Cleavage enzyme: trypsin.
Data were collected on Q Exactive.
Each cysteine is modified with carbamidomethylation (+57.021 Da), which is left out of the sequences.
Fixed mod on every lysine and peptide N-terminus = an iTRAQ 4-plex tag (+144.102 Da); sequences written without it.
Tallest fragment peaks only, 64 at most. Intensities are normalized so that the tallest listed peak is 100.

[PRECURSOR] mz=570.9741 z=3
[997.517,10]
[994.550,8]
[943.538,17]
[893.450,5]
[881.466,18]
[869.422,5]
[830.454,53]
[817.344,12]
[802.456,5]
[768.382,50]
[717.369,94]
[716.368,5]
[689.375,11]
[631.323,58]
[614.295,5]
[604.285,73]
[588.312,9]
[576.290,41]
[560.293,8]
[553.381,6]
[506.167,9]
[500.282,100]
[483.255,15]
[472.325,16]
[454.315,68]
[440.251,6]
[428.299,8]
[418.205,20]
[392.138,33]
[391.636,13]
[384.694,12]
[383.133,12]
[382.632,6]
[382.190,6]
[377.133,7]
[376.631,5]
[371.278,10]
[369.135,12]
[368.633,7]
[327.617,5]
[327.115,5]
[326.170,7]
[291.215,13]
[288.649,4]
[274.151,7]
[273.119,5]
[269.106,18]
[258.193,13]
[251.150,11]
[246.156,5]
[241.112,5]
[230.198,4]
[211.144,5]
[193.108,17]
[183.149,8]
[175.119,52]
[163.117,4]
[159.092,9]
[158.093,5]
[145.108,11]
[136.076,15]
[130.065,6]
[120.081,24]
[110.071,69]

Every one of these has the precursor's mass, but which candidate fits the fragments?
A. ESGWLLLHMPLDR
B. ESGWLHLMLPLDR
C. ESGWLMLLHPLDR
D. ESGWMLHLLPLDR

Option A. Series b and y, matched ions: 13 for A, 7 for B, 7 for C and 5 for D.

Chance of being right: 99%
Marked peaks: y4+ at 500.28, b5+ at 717.37, b4+ at 604.29, imm. H at 110.07, y5+ at 631.32, b6+ at 830.45, y1+ at 175.12, y6+ at 768.38, a4+ at 576.29, b3+ at 418.21, y7+ at 881.47, internal HM at 269.11, b7+ at 943.54, y4-NH3+ at 483.26, y6++ at 384.69, whole tag at 145.11, internal LH at 251.15, a5+ at 689.38, imm. W at 159.09, y8+ at 994.55, internal PL-CO at 183.15, b1+ at 274.15, internal PLD at 326.17, internal LHM at 382.19, internal PL at 211.14, y1-NH3+ at 158.09, a6+ at 802.46, y2-NH3+ at 273.12, y5-NH3+ at 614.30, a1+ at 246.16, internal HM-CO at 241.11